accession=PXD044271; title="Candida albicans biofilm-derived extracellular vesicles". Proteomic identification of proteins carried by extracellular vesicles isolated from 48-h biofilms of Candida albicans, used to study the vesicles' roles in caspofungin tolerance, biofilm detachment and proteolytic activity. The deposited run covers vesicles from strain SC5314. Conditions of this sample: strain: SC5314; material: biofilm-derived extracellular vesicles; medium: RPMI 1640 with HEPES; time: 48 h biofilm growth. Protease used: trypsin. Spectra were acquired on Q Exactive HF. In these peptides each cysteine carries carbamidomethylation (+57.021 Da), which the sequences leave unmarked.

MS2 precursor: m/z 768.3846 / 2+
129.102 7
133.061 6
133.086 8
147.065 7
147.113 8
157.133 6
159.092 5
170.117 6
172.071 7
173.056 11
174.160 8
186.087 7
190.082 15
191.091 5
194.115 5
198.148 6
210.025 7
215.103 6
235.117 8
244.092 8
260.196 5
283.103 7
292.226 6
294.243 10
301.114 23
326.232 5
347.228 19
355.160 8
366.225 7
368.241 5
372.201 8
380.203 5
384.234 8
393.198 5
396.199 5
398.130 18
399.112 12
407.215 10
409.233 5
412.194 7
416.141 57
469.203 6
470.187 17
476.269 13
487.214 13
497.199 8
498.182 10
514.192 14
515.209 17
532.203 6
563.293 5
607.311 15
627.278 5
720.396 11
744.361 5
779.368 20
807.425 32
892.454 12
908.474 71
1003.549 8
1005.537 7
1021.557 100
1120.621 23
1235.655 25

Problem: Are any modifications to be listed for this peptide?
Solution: Modifications to report: none.

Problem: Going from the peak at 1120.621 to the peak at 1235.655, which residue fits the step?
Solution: Subtraction gives 115.034, which matches the residue mass of aspartate (D) (115.027).

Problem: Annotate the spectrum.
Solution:
147.113	y1 +K
260.196	y2 +L
347.228	y3 +S
476.269	y4 +E
607.311	y5 +M
720.396	y6 +L
807.425	y7 +S
908.474	y8 +T
1021.557	y9 +L
1120.621	y10 +V
1235.655	y11 +D
173.056	b2 +DG
301.114	b3 +Q
416.141	b4 +D
515.209	b5 +V
129.102	y1-H2O
1003.549	y9-H2O
283.103	b3-H2O
398.130	b4-H2O
399.112	b4-NH3
497.199	b5-H2O
498.182	b5-NH3
487.214	a5
186.087	int(GQ)
215.103	int(DV)
244.092	int(QD)

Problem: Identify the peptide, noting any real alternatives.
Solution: DGQDVLTSLMESLK - 99%

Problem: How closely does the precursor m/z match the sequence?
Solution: The m/z calculates to 768.3847, so the error is -0.1 ppm.

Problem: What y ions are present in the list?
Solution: y1, y2, y3, y4, y5, y6, y7, y8, y9, y10 and y11.